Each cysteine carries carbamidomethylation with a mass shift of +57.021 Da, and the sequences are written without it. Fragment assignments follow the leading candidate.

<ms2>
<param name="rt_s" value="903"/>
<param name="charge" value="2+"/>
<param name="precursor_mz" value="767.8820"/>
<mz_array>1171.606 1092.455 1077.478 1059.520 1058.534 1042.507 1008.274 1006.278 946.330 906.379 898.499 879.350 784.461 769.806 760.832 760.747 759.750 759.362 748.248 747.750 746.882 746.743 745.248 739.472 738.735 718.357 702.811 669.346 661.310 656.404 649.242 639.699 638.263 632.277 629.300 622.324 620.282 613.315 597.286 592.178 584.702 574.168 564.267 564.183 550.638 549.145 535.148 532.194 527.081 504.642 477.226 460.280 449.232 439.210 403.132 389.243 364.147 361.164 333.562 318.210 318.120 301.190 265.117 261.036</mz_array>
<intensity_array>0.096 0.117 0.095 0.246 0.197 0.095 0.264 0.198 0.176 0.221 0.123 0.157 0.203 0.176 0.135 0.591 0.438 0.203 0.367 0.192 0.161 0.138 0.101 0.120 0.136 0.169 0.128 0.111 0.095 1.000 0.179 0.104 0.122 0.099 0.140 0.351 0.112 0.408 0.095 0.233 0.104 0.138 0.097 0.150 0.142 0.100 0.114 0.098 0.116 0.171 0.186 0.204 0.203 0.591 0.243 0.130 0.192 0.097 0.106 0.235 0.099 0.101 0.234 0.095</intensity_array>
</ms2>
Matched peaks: {"656.40": "y6", "613.32": "y11-NH3++", "403.13": "internal CNQ", "318.21": "y2", "265.12": "a2", "460.28": "y4", "759.36": "prec-NH3++", "784.46": "y7", "449.23": "a4", "1058.53": "y9", "364.15": "b3", "477.23": "b4", "879.35": "b7", "389.24": "y3", "898.50": "y8", "301.19": "y2-NH3", "1171.61": "y10"}
Shortlist:
* YEAICNQPVAAK(carb)K 85%
* YEAICNQPVAAKK(carb) 5%
Positional isomers that this scan does not fully resolve.
PTMs: carbamylation on K12
Chemical formula: C66H107N19O21S
Monoisotopic mass: 1533.7610 Da
Precursor error: -7.5 ppm
Cleavages seen: 8 of 12
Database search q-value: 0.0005
Precursor neutral mass: 1533.749 Da

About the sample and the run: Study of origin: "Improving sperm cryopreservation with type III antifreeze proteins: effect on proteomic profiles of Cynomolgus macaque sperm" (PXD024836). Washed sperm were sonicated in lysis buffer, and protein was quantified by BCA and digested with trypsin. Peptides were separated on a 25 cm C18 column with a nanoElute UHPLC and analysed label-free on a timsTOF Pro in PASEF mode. Sample details: organism: Macaca fascicularis; material: sperm. Digested with trypsin. The mass spectrometer used for acquisition was timsTOF Pro.